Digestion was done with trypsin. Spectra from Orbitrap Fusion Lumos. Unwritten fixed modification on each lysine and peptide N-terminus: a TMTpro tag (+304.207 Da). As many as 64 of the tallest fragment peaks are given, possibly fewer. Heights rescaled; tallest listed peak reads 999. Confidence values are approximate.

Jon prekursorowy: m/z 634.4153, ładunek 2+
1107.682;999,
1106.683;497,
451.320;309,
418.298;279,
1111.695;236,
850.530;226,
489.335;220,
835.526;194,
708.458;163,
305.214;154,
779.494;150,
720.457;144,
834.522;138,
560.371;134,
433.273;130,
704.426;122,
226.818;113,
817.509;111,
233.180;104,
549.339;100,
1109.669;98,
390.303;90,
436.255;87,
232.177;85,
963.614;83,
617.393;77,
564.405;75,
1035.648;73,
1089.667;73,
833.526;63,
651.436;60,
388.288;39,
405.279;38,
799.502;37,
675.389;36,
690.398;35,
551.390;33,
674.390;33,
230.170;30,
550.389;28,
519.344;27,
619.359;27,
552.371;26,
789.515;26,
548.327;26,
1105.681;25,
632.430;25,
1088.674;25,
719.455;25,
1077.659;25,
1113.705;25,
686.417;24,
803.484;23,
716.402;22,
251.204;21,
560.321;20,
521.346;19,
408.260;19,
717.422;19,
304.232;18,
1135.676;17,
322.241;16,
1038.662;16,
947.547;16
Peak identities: 451.320 = y1 +K, 564.405 = y2 +L, 651.436 = y3 +S, 708.458 = y4 +G, 779.494 = y5 +A, 850.530 = y6 +A, 418.298 = b1 +L, 489.335 = b2 +A, 560.371 = b3 +A, 617.393 = b4 +G, 704.426 = b5 +S, 817.509 = b6 +L, 686.417 = b5-H2O, 799.502 = b6-H2O, 390.303 = a1, 789.515 = a6, 305.214 = intact tag
Proposed peptide: LAAGSLK
Probability correct: 99%
Mods: only the fixed ones | Mass error: +0.3 ppm | Explained intensity: 36% | Residues the ladder does not order: none